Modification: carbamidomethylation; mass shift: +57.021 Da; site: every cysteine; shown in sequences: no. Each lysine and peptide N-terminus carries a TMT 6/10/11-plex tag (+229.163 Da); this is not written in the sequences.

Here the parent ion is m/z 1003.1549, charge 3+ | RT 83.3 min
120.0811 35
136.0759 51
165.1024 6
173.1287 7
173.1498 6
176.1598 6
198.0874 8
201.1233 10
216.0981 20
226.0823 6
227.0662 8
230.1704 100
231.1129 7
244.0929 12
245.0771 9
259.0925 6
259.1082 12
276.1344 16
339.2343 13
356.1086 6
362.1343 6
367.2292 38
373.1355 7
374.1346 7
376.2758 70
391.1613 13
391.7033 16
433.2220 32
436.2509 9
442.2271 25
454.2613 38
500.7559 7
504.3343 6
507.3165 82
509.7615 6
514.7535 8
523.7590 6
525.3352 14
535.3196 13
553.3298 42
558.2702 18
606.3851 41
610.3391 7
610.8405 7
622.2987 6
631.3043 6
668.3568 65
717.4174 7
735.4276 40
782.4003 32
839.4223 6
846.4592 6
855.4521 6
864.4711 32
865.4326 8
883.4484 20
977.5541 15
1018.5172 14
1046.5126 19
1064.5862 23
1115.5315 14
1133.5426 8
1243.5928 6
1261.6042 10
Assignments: 376.2758 (y1) | 507.3165 (y2) | 606.3851 (y3) | 735.4276 (y4) | 864.4711 (y5) | 977.5541 (y6) | 1064.5862 (y7) | 367.2292 (b1) | 454.2613 (b2) | 553.3298 (b3) | 668.3568 (b4) | 782.4003 (b5) | 391.7033 (b5++) | 883.4484 (b6) | 442.2271 (b6++) | 1046.5126 (b7) | 523.7590 (b7++) | 1133.5426 (b8) | 1261.6042 (b9) | 631.3043 (b9++) | 717.4174 (y4-H2O) | 846.4592 (y5-H2O) | 436.2509 (b2-H2O) | 535.3196 (b3-H2O) | 865.4326 (b6-H2O) | 433.2220 (b6-H2O++) | 514.7535 (b7-H2O++) | 1115.5315 (b8-H2O) | 558.2702 (b8-H2O++) | 1243.5928 (b9-H2O) | 622.2987 (b9-H2O++) | 339.2343 (a1) | 525.3352 (a3) | 855.4521 (a6) | 1018.5172 (a7) | 173.1287 (internal SL-CO) | 198.0874 (internal NT-H2O) | 201.1233 (internal SL) | 216.0981 (internal NT) | 227.0662 (internal DE-H2O) | 244.0929 (internal QD) | 245.0771 (internal DE) | 259.0925 (internal EE) | 276.1344 (internal QF) | 373.1355 (internal QDE) | 391.1613 (internal FQD) | 120.0811 (imm F) | 136.0759 (imm Y) | 230.1704 (whole tag)
Likeliest peptide: HSVN(deam)NTYSQFQDEYSLEEVMK - very likely; alternatively HSVNN(deam)TYSQFQDEYSLEEVMK - long shot
Positional isomers that this scan does not fully resolve.
PTMs: deamidation on N4
Formula: C126[13C]8H201N29[15N]2O45S
Calculated monoisotopic mass: 3006.4323 Da
Share of listed intensity explained: 92%
Backbone bonds with an ion: 16 of 20
Protein: Sterol carrier protein 2 (Scp2, P32020)
Protein positions: 191-211
Measured neutral mass: 3006.443 Da
Stretches of unproven order: F10-Y14

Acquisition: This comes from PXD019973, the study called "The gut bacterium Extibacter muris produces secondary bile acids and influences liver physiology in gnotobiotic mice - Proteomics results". Source species: Mus musculus. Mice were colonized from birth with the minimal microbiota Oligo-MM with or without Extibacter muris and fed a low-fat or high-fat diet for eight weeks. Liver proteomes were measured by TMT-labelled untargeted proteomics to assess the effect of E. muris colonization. The sample: material: liver. The protein sample was treated with trypsin for digestion. The experiment used Q Exactive HF as its mass spectrometer.